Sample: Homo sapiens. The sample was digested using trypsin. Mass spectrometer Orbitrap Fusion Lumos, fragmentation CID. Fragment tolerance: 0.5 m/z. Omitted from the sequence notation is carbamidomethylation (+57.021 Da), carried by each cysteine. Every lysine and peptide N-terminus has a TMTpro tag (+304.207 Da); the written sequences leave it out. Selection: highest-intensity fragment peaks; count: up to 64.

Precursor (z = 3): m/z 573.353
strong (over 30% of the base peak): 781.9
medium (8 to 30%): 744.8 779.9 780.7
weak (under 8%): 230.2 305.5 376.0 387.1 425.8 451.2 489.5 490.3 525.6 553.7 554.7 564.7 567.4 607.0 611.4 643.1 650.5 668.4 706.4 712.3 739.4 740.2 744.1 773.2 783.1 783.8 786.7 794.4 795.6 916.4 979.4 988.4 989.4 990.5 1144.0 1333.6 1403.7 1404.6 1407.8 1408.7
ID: LKEAGCK - probable
PTMs: only the fixed ones | Matched intensity: 10% | Protein match: C->U-editing enzyme APOBEC-2 (APOBEC2, Q9Y235) | Position in protein: 169-175 | Neutral mass: 1717.037 Da | Order taken from the database: L1-E3
Peak labels:
451.2,y(1)
668.4,y(3)
739.4,y(4)
490.3,b(3) 2+
554.7,b(5) 2+
567.4,p-H2O 3+